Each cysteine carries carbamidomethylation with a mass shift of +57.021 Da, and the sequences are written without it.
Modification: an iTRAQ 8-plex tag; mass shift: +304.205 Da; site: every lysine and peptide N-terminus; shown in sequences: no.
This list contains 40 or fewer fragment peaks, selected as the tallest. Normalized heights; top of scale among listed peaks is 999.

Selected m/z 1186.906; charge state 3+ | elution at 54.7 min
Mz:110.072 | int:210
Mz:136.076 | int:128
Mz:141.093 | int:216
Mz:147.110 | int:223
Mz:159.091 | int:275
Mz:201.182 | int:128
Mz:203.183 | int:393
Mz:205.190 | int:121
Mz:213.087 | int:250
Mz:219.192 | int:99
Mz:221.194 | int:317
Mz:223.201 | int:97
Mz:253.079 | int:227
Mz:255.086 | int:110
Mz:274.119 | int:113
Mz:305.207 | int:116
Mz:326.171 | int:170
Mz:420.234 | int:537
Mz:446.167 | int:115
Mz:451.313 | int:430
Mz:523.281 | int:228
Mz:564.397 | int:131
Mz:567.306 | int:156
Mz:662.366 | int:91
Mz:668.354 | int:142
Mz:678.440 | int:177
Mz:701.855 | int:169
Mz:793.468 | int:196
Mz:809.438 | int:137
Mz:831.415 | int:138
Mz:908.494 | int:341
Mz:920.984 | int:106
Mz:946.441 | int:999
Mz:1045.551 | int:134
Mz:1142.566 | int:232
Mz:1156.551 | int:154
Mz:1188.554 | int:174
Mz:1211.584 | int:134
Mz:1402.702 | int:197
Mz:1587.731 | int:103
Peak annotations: 451.31: y1 +K | 564.40: y2 +I | 678.44: y3 +N | 793.47: y4 +D | 908.49: y5 +N(deam) | 1045.55: y6 +H | 523.28: y6²⁺ | 1402.70: y9 +N(deam)EL | 701.86: y9²⁺ | 920.98: y13²⁺ | 420.23: b1 +D | 567.31: b2 +F | 668.35: b3 +T | 831.42: b4 +Y | 946.44: b5 +D | 1142.57: b7 +PV | 1587.73: b11 | 1156.55: y17-H2O²⁺ | 1211.58: b8-H2O | 213.09: internal DP | 274.12: internal SW | 326.17: internal PDL | 446.17: internal SWGD | 110.07: immonium H | 136.08: immonium Y | 159.09: immonium W
Putative IDs:
1. DFTYDPVSWGDMPDLIN(deam)ELHN(deam)DNIK (fairly high, 90%)
Modified residues: deamidation on N17 and deamidation on N21
Elemental formula: C145[13C]14H236N36[15N]2O52S
Theoretical neutral mass: 3557.7122 Da
Intensity explained: 71%
Bonds covered: 15 of 24
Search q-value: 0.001
Source protein: Alpha glucosidase (glu, Q9NFY8)
Taxon: Penaeus vannamei
Measured neutral mass: 3557.696 Da

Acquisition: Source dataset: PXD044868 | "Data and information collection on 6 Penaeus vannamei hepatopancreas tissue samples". Biological source: Penaeus vannamei. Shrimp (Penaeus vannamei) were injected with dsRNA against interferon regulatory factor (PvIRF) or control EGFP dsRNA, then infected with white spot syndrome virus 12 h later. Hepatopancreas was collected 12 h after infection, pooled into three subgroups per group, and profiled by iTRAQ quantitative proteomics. Conditions of this sample: material: hepatopancreas; treatment: white spot syndrome virus infection; time: 12 h post infection. Enzymatic digestion was performed using trypsin. The experiment used Q Exactive HF as its mass spectrometer.